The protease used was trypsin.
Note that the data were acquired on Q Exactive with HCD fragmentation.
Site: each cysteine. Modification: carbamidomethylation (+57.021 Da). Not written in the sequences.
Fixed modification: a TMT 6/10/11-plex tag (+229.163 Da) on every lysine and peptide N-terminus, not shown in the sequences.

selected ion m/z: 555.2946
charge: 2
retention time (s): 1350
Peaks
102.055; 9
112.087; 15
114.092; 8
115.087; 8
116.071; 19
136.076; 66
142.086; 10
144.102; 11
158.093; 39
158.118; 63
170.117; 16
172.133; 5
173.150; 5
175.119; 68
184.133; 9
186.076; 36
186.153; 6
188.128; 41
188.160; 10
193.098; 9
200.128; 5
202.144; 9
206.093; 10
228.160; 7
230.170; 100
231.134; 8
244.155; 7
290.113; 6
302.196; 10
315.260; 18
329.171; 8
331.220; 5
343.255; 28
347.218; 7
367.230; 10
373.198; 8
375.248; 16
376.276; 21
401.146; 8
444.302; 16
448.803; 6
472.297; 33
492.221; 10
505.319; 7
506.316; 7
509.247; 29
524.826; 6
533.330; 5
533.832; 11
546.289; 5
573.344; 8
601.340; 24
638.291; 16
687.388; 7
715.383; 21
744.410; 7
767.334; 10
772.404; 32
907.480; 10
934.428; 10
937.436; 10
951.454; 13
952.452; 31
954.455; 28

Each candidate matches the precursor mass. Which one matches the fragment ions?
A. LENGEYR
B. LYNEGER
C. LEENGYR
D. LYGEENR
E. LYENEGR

Choice C, LEENGYR. b and y ions that find a matching peak: 6 for A, 4 for B, 9 for C, 4 for D and 4 for E.

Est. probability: 99%
Fragment ions: cleaved tag at 230.170, y1+ at 175.119, Y immonium at 136.076, y1-NH3+ at 158.093, b2+ at 472.297, b5+ at 772.404, y4+ at 509.247, b1+ at 343.255, b3+ at 601.340, b4+ at 715.383, a1+ at 315.260, a2+ at 444.302, y5+ at 638.291, R-NH3 immonium at 112.087, y4-NH3+ at 492.221, y6+ at 767.334, E immonium at 102.055, a3+ at 573.344, a4+ at 687.388, a5+ at 744.410, precursor-H2O++ at 546.289